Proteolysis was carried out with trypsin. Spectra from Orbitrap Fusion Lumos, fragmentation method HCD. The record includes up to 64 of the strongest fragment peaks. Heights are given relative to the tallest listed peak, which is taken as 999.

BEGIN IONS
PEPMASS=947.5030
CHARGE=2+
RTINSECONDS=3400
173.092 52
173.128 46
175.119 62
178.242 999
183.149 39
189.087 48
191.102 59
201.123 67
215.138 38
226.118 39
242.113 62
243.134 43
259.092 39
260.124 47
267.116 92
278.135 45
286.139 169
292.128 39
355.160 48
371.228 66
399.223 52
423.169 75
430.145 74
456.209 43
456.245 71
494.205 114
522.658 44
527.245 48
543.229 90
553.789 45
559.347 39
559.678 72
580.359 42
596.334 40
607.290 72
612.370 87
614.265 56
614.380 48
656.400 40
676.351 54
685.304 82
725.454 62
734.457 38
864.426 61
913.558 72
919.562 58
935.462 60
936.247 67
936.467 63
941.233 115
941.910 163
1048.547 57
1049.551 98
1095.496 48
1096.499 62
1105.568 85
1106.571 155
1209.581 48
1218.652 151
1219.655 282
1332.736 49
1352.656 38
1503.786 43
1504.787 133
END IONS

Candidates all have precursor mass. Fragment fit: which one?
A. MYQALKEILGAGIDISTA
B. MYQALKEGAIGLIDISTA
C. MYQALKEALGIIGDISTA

Choose C, MYQALKEALGIIGDISTA. Matched b and y fragment ions: 9 for A, 8 for B and 12 for C.

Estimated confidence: 0.99
Peak labels: 173.092 (y2-H2O); 191.102 (y2); 260.124 (y3-H2O); 267.116 (a2); 278.135 (y3); 423.169 (b3); 494.205 (b4); 607.290 (b5); 676.351 (y7); 864.426 (b7); 935.462 (b8); 936.467 (b8+i); 1048.547 (b9); 1105.568 (b10); 1218.652 (b11); 1503.786 (b14)